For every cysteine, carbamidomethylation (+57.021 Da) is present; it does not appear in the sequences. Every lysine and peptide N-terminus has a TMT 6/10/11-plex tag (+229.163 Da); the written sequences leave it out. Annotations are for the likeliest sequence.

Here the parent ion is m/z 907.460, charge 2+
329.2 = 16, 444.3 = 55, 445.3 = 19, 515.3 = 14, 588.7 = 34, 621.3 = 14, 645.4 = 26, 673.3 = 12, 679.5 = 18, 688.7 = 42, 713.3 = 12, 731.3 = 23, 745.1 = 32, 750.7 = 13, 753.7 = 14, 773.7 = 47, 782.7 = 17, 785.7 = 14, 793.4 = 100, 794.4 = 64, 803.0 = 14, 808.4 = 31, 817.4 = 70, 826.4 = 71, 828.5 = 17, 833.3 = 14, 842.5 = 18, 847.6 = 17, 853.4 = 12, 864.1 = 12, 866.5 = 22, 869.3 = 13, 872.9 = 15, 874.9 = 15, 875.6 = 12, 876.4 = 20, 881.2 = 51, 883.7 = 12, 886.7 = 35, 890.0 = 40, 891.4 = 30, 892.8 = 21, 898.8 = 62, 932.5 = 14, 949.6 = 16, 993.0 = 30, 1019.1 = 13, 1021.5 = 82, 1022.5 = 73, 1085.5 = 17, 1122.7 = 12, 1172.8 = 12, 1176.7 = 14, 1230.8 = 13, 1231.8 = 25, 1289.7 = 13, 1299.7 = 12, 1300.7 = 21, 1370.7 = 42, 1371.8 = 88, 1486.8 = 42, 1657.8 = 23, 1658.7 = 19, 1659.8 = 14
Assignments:
1021.5  y9
1299.7  y11
1370.7  y12
329.2  b1
444.3  b2
515.3  b3
793.4  b5
949.6  b6
588.7  b8++
688.7  b10++
745.1  b11++
773.7  b12++
621.3  y6-H2O
932.5  b6-NH3
898.8  p-H2O++
445.3  b2 isotope
794.4  b5 isotope
What it could be:
  VDAYDRPELSLGSY (99%)
Formula: C78[13C]4H125N18[15N]O27
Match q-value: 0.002
Measured neutral mass: 1812.905 Da
Cleavage: one end was not made by the enzyme
Stretches of unproven order: Y4-D5, P7-E8, L9-S10, S13-Y14

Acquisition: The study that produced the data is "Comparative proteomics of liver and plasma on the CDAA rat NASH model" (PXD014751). The origin of the sample is Rattus norvegicus. Rats were fed a choline-deficient L-amino acid-defined (CDAA) diet with cholesterol to induce NASH or a choline-supplemented (CSAA) control diet, and liver and plasma were profiled by TMT proteomics at 12 weeks to find fibrosis-predictive plasma biomarkers. Healthy and diseased animals were distributed equally across TMT plexes, and the results were integrated with liver RNA-Seq and histology. Sample details: strain: Han Wistar (RjHan:WI); time: 12 weeks on diet; diet: CDAA and CSAA animals mixed in one TMT plex. Protease for the digest: trypsin. The mass spectrometer used was Orbitrap Fusion Lumos, with CID as the fragmentation method. Fragment masses are of low resolution, good to about 0.5 m/z.